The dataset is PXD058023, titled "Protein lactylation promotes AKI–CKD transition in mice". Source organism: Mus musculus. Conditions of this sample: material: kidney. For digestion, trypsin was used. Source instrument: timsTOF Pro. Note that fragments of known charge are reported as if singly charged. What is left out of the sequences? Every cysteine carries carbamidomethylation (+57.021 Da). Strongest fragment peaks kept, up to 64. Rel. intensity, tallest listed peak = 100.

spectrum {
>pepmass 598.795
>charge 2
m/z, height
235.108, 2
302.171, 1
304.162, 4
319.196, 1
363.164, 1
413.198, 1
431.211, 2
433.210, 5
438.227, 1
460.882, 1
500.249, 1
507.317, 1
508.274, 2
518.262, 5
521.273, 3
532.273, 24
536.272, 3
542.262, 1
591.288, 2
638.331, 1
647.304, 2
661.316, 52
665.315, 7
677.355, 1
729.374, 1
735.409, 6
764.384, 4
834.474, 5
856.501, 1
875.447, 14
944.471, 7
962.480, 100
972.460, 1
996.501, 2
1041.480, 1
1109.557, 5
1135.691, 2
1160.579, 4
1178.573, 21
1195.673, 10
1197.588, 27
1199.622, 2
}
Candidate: SFSK[+86.0368]EVEER [90%]
Modifications: hydroxyisobutyrylation on K4
Calculated mass: 1195.5721 Da
Explained intensity: 71%
Bond coverage: 7 of 8
Protein: Eukaryotic translation initiation factor 4 gamma 1 (Eif4g1, Q6NZJ6)
Protein positions: 1187-1195
Assignments:
  235.108 b2
  302.171 int SK[+86.0368]
  304.162 y2
  431.211 int SK[+86.0368]E
  433.210 y3
  438.227 y6²⁺
  508.274 a4
  518.262 b4-H2O
  532.273 y4
  536.272 b4
  647.304 b5-H2O
  661.316 y5
  665.315 b5
  764.384 b6
  875.447 y6
  944.471 y7-H2O
  962.480 y7
  1109.557 y8